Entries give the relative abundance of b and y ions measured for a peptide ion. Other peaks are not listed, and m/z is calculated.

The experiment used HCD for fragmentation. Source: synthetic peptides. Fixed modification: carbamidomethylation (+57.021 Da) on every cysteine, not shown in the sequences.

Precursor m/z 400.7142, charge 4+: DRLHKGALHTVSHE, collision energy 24
148.060|40 <y1>
286.637|20 <y5^2>
325.690|80 <b5^2>
343.530|100 <b9^3>
360.193|20 <y10^3>
372.151|20 <y3>
377.212|20 <b10^3>
471.220|20 <y4>
475.738|80 <y9^2>
484.932|20 <b13^3>
514.791|40 <b9^2>
522.278|40 <b4>
539.786|20 <y10^2>
572.267|40 <y5>

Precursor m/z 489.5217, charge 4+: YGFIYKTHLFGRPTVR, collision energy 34
175.119|27 <y1>
221.092|19 <b2>
274.187|2 <y2>
343.209|5 <y6^2>
361.545|4 <y9^3>
368.160|7 <b3>
375.235|2 <y3>
395.228|4 <y10^3>
416.743|17 <y7^2>
437.926|10 <y11^3>
472.288|12 <y4>
473.285|26 <y8^2>
481.245|7 <b4>
492.281|31 <y12^3>
529.975|18 <y13^3>
541.815|32 <y9^2>
578.998|13 <y14^3>
592.338|97 <y10^2>
594.323|2 <b15^3>
598.005|30 <y15^3>
656.386|66 <y11^2>
685.410|2 <y6>
737.917|100 <y12^2>
794.460|17 <y13^2>

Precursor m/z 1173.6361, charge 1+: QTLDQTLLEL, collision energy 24
230.114|2 <b2>
343.198|2 <b3>
374.229|1 <y3>
458.225|12 <b4>
487.313|2 <y4>
586.283|18 <b5>
588.360|3 <y5>
687.331|23 <b6>
716.419|8 <y6>
800.415|53 <b7>
831.446|5 <y7>
913.499|75 <b8>
944.530|5 <y8>
1042.542|100 <b9>

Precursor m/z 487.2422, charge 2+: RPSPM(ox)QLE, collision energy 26
148.060|28 <y1>
254.161|30 <b2>
261.145|21 <y2>
293.144|14 <b5^2>
341.193|10 <b3>
357.174|47 <b6^2>
389.203|2 <y3>
413.716|25 <b7^2>
585.281|28 <b5>
633.291|4 <y5>
713.340|100 <b6>
720.323|3 <y6>
826.424|30 <b7>

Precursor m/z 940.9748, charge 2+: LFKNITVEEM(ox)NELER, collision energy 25
175.119|13 <y1>
389.255|13 <b3>
417.246|13 <y3>
503.298|33 <b4>
616.382|60 <b5>
717.429|13 <b6>
807.367|7 <y6>
810.898|93 <y13^2>
816.498|27 <b7>
884.433|20 <y14^2>
936.409|27 <y7>
945.540|7 <b8>
1065.452|60 <y8>
1164.520|33 <y9>
1265.568|100 <y10>
1378.652|27 <y11>
1492.695|53 <y12>

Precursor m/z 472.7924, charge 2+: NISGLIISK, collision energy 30
147.113|3 <y1>
228.134|21 <b2>
234.145|14 <y2>
315.166|2 <b3>
347.229|18 <y3>
460.313|7 <y4>
573.397|2 <y5>
630.419|13 <y6>
717.451|100 <y7>
830.535|2 <y8>

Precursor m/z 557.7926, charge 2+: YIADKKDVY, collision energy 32
182.081|19 <y1>
277.155|34 <b2>
281.150|5 <y2>
326.687|2 <y5^2>
384.200|3 <y6^2>
417.721|2 <b7^2>
419.719|19 <y7^2>
467.256|5 <b8^2>
476.261|29 <y8^2>
524.271|18 <y4>
652.366|21 <y5>
719.409|3 <b6>
767.393|16 <y6>
834.436|10 <b7>
838.430|100 <y7>
933.504|6 <b8>
951.515|13 <y8>

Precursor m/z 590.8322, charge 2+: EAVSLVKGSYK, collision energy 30
147.113|15 <y1>
201.087|66 <b2>
300.155|14 <b3>
310.176|5 <y2>
387.187|6 <b4>
397.208|3 <y3>
397.742|6 <y7^2>
441.258|32 <y8^2>
454.230|24 <y4>
490.792|43 <y9^2>
500.271|5 <b5>
526.311|17 <y10^2>
582.325|100 <y5>
599.340|2 <b6>
681.393|47 <y6>
794.477|29 <y7>
871.488|4 <b9>
881.509|99 <y8>
980.578|30 <y9>
1034.552|3 <b10>
1051.615|1 <y10>